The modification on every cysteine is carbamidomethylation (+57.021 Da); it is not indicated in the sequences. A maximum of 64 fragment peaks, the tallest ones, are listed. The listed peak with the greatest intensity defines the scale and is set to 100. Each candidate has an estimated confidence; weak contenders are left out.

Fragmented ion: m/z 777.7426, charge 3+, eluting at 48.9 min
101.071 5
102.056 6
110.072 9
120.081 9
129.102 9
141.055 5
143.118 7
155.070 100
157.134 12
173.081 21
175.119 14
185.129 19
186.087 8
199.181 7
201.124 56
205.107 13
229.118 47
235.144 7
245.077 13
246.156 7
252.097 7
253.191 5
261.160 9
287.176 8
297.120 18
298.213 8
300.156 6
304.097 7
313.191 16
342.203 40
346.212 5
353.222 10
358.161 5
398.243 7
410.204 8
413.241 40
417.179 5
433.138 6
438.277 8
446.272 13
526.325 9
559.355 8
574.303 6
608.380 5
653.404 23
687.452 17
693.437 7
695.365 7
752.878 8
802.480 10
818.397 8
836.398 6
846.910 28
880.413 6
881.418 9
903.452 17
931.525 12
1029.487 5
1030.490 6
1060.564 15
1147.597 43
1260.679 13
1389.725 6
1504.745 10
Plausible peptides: {"DIIAILGMDELSEEDKLTVAR": "very high"}
Modified residues: none
Molecular formula: C100H171N25O36S
Mass error: +0.9 ppm
Backbone bonds with an ion: 18 of 20
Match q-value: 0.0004
Neutral mass: 2330.206 Da
Residues the ladder does not order: D1-I2, T18-V19
Fragment matches: {"102.06": "immonium E", "157.13": "internal IA-CO", "175.12": "y1", "185.13": "internal IA", "201.12": "a2", "229.12": "b2", "245.08": "internal DE", "246.16": "y2", "298.21": "internal IIA", "304.10": "internal GMD", "342.20": "b3", "358.16": "internal DEL", "413.24": "b4", "417.18": "internal LGMD", "433.14": "internal GMDE", "446.27": "y4", "526.33": "b5", "559.36": "y5", "574.30": "y10^2", "687.45": "y6", "695.37": "y12^2", "752.88": "y13^2", "802.48": "y7", "818.40": "y14^2", "846.91": "y15^2", "903.45": "y16^2", "931.53": "y8", "1060.56": "y9", "1147.60": "y10", "1260.68": "y11", "1389.73": "y12", "1504.75": "y13"}

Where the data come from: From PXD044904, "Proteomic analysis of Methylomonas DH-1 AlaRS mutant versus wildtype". Source organism: Methylomonas sp. Experimental condition: strain: DH-1; material: cells; medium: nitrate mineral salts medium with 20% methane. Proteolysis was carried out with trypsin. Instrument: Q Exactive Plus (fragmentation by HCD).